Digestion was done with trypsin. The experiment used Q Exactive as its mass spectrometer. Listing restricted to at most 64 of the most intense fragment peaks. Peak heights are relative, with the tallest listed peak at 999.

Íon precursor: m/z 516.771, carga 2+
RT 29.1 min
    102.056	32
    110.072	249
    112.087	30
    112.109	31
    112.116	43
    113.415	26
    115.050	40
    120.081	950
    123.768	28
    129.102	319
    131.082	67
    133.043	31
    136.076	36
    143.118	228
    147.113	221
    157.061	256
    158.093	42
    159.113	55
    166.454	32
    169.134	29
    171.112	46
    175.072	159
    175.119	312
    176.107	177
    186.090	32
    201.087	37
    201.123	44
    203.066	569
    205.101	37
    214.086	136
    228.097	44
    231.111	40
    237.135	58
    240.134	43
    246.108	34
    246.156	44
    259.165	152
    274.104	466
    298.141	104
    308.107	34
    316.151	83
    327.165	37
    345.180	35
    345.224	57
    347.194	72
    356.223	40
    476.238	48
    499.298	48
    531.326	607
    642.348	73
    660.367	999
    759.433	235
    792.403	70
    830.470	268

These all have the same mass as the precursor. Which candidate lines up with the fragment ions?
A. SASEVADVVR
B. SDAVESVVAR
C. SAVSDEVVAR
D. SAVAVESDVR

Answer: B (SDAVESVVAR).

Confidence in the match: confident
Peak annotations: 102.056 E immonium, 112.087 R-NH3 immonium, 143.118 int AV-CO, 158.093 y_1-NH3, 171.112 int AV, 175.072 a_2, 175.119 y_1, 203.066 b_2, 246.108 a_3, 246.156 y_2, 274.104 b_3, 298.141 int VES-H2O, 316.151 int VES, 345.224 y_3, 531.326 y_5, 660.367 y_6, 759.433 y_7, 830.470 y_8